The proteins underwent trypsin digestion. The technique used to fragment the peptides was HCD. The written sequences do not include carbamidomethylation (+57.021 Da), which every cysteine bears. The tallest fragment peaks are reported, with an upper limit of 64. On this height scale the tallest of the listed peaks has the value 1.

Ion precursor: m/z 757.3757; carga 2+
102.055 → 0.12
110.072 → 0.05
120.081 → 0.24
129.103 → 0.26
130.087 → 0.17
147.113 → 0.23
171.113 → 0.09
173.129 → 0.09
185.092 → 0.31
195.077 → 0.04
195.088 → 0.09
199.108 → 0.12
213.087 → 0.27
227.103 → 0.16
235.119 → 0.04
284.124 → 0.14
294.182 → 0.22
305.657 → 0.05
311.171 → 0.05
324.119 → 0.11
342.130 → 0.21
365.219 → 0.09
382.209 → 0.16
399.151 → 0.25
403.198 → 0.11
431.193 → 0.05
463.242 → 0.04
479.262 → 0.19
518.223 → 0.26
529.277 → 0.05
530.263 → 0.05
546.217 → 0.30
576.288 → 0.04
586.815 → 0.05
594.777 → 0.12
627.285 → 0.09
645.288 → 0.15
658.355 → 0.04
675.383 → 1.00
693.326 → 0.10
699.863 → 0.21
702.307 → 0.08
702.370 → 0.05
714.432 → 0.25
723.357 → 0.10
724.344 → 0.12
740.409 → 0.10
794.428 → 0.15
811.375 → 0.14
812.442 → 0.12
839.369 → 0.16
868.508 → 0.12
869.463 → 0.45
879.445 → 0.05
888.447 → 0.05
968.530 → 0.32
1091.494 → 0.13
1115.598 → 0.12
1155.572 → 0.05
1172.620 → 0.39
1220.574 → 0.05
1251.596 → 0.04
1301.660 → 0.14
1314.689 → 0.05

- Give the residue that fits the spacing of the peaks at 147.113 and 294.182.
  Here the gap is 147.069, a match for phenylalanine (F) with its residue mass of 147.068.

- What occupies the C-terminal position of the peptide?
  K = lysine.

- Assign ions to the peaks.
  147.113 y1 +K
294.182 y2 +F
365.219 y3 +A
479.262 y4 +N
675.383 y6 +PV
812.442 y7 +H
869.463 y8 +G
968.530 y9 +V
1115.598 y10 +F
1172.620 y11 +G
586.815 y11^2+
1301.660 y12 +E
699.863 y13^2+ +P
213.087 b2 +DP
342.130 b3 +E
399.151 b4 +G
546.217 b5 +F
645.288 b6 +V
702.307 b7 +G
839.369 b8 +H
1220.574 b12
129.103 y1-H2O
130.087 y1-NH3
658.355 y6-NH3
195.077 b2-H2O
324.119 b3-H2O
185.092 a2
518.223 a5
811.375 a8
195.088 internal-GH
199.108 internal-PE-CO
227.103 internal-PE
235.119 internal-HP
284.124 internal-PEG
311.171 internal-PVN
382.209 internal-PVNA
431.193 internal-PEGF
529.277 internal-PVNAF
530.263 internal-PEGFV
102.055 imm E
110.072 imm H
120.081 imm F

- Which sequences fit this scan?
  DPEGFVGHPVNAFK
Match probability: 99%

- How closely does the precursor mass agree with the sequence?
  Using the theoretical m/z of 757.3753, one obtains an error of +0.5 ppm.